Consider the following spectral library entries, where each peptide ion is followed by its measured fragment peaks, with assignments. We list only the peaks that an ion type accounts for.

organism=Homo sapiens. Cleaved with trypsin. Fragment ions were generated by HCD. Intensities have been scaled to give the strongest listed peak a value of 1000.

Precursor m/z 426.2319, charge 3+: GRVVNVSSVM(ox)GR
112.087 43 [R-NH3 immonium], 147.077 20 [internal SS-CO]
157.061 13 [internal SS-H2O], 158.092 63 [y1-NH3+]
159.113 67 [internal VS-CO], 169.097 13 [internal VS-H2O]
175.072 24 [internal SS], 175.119 137 [y1+]
187.108 22 [internal VS], 197.104 49 [b2-NH3+]
214.130 17 [b2+], 232.140 105 [y2+]
239.626 66 [y4++], 255.146 15 [b5-NH3++]
263.659 17 [b5++], 283.142 47 [y5++]
285.205 14 [a3+], 296.171 17 [b3-NH3+]
304.681 20 [b6-NH3++], 313.197 111 [b3+]
315.177 135 [y3-CH4SO+], 347.704 26 [b7-H2O++]
348.196 52 [b7-NH3++], 356.709 24 [b7++]
362.149 13 [y3-NH3+], 379.176 237 [y3+]
384.273 51 [a4+], 412.266 172 [b4+]
414.246 118 [y4-CH4SO+], 478.245 149 [y4+]
498.314 91 [a5+], 501.278 443 [y5-CH4SO+]
509.286 54 [b5-NH3+], 526.310 1000 [b5+]
565.277 408 [y5+], 588.310 362 [y6-CH4SO+]
597.384 291 [a6+], 625.378 253 [b6+]
634.304 15 [y6-H2O+], 652.308 328 [y6+]
687.379 17 [y7-CH4SO+], 712.404 24 [b7+]
781.430 55 [b8-H2O+]
Estimated probability: 99%

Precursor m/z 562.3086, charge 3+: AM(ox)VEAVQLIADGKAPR
101.071 228 [Q immonium], 102.055 254 [E immonium]
155.081 305 [b2-CH4SO+], 158.092 80 [y1-NH3+]
175.119 407 [y1+], 219.080 664 [b2+]
254.148 75 [b3-CH4SO+], 255.145 106 [y2-NH3+]
264.667 75 [y5++], 272.171 182 [y2+]
282.144 81 [internal VEA-H2O], 299.171 200 [internal AVQ]
300.154 418 [internal VEA], 318.147 112 [b3+]
343.208 204 [y3+], 372.185 71 [internal ADGK]
399.223 63 [internal VEAV], 428.215 66 [internal EAVQ]
518.224 82 [b5+], 525.806 92 [y10-H2O++]
526.300 134 [y10-NH3++], 528.326 1000 [y5+]
553.300 94 [b6-CH4SO+], 643.351 325 [y6+]
681.355 122 [b7-CH4SO+], 714.388 980 [y7+]
794.441 107 [b8-CH4SO+], 827.472 659 [y8+]
940.557 388 [y9+], 1051.590 105 [y10-NH3+]
1068.617 231 [y10+]
Estimated probability: 99%

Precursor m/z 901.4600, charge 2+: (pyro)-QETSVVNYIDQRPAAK
129.102 354 [y1-H2O+], 130.086 182 [y1-NH3+]
136.076 224 [Y immonium], 141.102 94 [internal PA-CO]
147.113 316 [y1+], 169.097 111 [internal PA]
201.123 442 [y2-NH3+], 218.150 137 [y2+]
229.118 415 [internal ID], 240.134 92 [internal PAA]
241.081 84 [b2+], 314.134 311 [a3+]
342.129 333 [b3+], 386.240 170 [y4+]
411.150 688 [b4-H2O+], 429.160 357 [b4+]
500.237 128 [a5+], 510.216 882 [b5-H2O+]
528.227 414 [b5+], 588.310 117 [y10++]
588.813 125 [y10++ isotope], 627.296 288 [b6+]
637.847 144 [y11++], 653.374 99 [y6-NH3+]
670.400 1000 [y6+], 785.426 376 [y7+]
892.945 120 [p-NH3++], 898.514 393 [y8+]
904.397 178 [b8+], 1061.577 420 [y9+]
1157.616 186 [y10-H2O+], 1158.581 198 [y10-NH3+]
1175.615 807 [y10+], 1256.676 116 [y11-H2O+]
1257.652 120 [y11-NH3+], 1274.691 507 [y11+]
1416.669 114 [b12+]
Estimated probability: 90%

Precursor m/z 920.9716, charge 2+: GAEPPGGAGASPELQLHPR
129.066 26 [b2+], 155.083 22 [internal PG]
175.120 34 [y1+], 195.114 11 [internal PP]
212.104 37 [internal PGG], 227.103 93 [internal EP]
252.135 11 [internal PPG], 255.146 40 [y2-NH3+]
272.173 165 [y2+], 283.141 14 [internal PGGA]
309.157 23 [internal PPGG], 380.195 35 [internal PPGGA]
409.232 85 [y3+], 411.202 10 [internal PGGAGA]
437.216 12 [internal PPGGAG], 491.228 13 [b6-H2O+]
522.318 38 [y4+], 548.249 25 [b7-H2O+]
637.297 34 [b8+], 650.377 41 [y5+]
735.387 27 [y15-NH3++], 743.896 98 [y15++]
744.396 98 [y15++ isotope], 763.462 75 [y6+]
765.353 22 [b10+], 783.414 78 [y16-H2O++]
792.421 1000 [y16++], 852.390 13 [b11+]
989.555 248 [y8+], 1076.588 145 [y9+]
1147.623 51 [y10+], 1204.650 139 [y11+]
1275.690 30 [y12+], 1332.699 46 [y13+]
1389.721 67 [y14+], 1486.772 73 [y15+]
Estimated probability: 99%